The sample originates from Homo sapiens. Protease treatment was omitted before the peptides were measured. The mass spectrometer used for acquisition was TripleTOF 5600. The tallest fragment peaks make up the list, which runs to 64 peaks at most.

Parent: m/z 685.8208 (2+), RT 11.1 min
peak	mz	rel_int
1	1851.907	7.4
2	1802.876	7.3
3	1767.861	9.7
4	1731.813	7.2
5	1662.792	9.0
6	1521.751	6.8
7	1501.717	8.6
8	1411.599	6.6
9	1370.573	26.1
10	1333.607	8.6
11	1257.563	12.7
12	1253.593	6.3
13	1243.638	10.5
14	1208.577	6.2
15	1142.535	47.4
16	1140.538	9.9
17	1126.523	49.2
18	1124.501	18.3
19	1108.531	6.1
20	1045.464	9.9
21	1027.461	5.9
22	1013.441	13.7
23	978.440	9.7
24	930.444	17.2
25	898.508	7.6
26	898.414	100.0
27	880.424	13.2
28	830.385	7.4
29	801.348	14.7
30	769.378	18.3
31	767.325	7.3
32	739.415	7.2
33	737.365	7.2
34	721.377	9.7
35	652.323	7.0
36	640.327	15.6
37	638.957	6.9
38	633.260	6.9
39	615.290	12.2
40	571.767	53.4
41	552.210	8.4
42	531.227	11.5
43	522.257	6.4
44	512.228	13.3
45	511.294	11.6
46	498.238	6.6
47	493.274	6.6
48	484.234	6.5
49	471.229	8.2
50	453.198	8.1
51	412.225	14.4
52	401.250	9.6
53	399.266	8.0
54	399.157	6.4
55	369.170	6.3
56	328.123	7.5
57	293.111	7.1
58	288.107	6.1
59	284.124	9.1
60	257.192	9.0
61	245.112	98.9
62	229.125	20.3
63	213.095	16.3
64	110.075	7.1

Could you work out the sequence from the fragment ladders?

Given a precursor m/z of 685.8208 and a charge of 2+, the neutral mass equals 1369.627 Da.

We read the y series from the C-terminus, starting from water plus a proton (19.018):
y2 245.112: +226.094 = possibly E + P (order not shown)
y(n) 930.444: +685.332 = an unread stretch
y(n) 1045.464: +115.020 = D
y(n) 1142.535: +97.071 = P
y(n) 1257.563: +115.028 = D
MH+ minus the last y ion: 113.07 = L/I

Reading from the N-terminal end, the b series starts at a proton (1.007):
b2 229.125: +228.118 = possibly D + L/I, or E + V (order not shown)
b(n) 512.228: +283.103 = an unread stretch
b(n) 640.327: +128.099 = K
b(n) 739.415: +99.088 = V
b(n) 1126.523: +387.108 = an unread stretch
From: last b ion; to: whole peptide (MH+ - H2O); difference: 226.10 = possibly E + P (order not shown)

From b 512.228, y 930.444 and the neutral mass: 71.03 = A

These steps get as far as LDPDAKV[gap 387.108][gap 226.094], leaving the gaps open. Any L could be I.

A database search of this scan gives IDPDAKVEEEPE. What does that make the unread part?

EEE weighs 387.128, for the gap of 387.108.
PE weighs 226.095, for the gap of 226.094.
Peptide mass: 1369.625 Da (calculated).

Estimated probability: 0.99
What each peak is:
y2: 245.112
y8: 930.444
y9: 1045.464
y10: 1142.535
y10²⁺: 571.767
y11: 1257.563
b2: 229.125
b5: 512.228
b6: 640.327
b7: 739.415
b10: 1126.523
y9-H2O: 1027.461
y10-H2O: 1124.501
b7-H2O: 721.377
b10-H2O: 1108.531
a5: 484.234
internal PDA: 284.124
internal DPDA: 399.157
internal PDAK: 412.225
internal PDAKV: 511.294